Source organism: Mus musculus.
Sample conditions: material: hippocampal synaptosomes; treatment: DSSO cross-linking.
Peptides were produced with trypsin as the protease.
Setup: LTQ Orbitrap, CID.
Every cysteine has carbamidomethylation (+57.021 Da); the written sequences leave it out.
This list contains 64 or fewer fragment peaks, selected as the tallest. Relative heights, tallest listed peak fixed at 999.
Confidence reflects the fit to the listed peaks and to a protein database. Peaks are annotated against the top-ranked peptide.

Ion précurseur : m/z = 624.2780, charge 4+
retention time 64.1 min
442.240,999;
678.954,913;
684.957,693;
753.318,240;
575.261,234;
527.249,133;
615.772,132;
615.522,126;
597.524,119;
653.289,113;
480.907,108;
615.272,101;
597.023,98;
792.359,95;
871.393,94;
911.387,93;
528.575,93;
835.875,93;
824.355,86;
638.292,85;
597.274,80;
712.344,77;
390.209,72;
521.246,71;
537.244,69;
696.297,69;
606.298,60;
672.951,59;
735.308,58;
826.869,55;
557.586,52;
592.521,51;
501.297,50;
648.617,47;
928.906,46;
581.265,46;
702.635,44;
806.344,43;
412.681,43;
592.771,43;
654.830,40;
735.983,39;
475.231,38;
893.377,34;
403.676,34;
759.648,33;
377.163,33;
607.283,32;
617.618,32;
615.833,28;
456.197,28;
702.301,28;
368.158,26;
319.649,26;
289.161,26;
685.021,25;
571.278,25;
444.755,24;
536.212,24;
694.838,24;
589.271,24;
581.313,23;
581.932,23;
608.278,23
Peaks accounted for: y2 = 289.16, y3 = 390.21, y4 = 537.24, y5 = 638.29, y5^2 = 319.65, y6 = 753.32, y6^2 = 377.16, y7 = 824.36, y7^2 = 412.68, y8 = 911.39, y8^2 = 456.20, y9^2 = 536.21, y17^3 = 684.96, b4 = 442.24, b8^2 = 444.76, b9^2 = 501.30, b10^2 = 581.31, b11^2 = 654.83, b12^2 = 712.34, b12^3 = 475.23, b13^2 = 792.36, b13^3 = 528.58, b14^2 = 835.88, b14^3 = 557.59, b15^2 = 871.39, b15^3 = 581.27, b16^2 = 928.91, b17^3 = 653.29, b18^3 = 702.30, b19^3 = 735.98, y6-H2O = 735.31, y6-H2O^2 = 368.16, y7-H2O = 806.34, y7-H2O^2 = 403.68, y8-H2O = 893.38, b14-H2O^2 = 826.87, p-CH4SO^4 = 608.28, b18^3 M+1 = 702.64
Likeliest peptide: RIGDPHLVICM[Oxidation]DCSADTM[Oxidation]TNR [0.99]
Calculated mass: 2493.0869 Da
Precursor error: -1.6 ppm
Cleavages seen: 13 of 20
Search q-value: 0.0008
Protein match: Adenylate kinase isoenzyme 5 (Ak5, Q920P5)
Protein positions: 476-496
Organism: Mus musculus
Observed mass: 2493.083 Da
Residues the ladder does not order: R1-D4, P5-V8, N20-R21